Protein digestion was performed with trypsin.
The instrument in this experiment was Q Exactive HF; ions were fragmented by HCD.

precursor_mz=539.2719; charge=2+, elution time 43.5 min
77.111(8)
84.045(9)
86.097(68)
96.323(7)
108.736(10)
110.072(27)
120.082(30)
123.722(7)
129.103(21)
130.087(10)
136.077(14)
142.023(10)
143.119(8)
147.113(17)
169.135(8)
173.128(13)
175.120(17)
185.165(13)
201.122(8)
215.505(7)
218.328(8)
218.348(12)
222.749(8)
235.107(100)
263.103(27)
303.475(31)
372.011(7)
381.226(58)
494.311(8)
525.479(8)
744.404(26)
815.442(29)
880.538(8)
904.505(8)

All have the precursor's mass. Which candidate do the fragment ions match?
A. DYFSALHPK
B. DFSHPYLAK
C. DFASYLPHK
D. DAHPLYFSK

Answer: C (DFASYLPHK). b and y ions matched: 3 for A, 3 for B, 6 for C and 1 for D.

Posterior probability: 0.99
Identified fragments: {"235.107": "a2", "86.097": "imm L/I", "381.226": "y3", "120.082": "imm F", "815.442": "y7", "110.072": "imm H", "263.103": "b2", "744.404": "y6", "129.103": "y1-H2O", "147.113": "y1", "136.077": "imm Y", "130.087": "y1-NH3", "494.311": "y4"}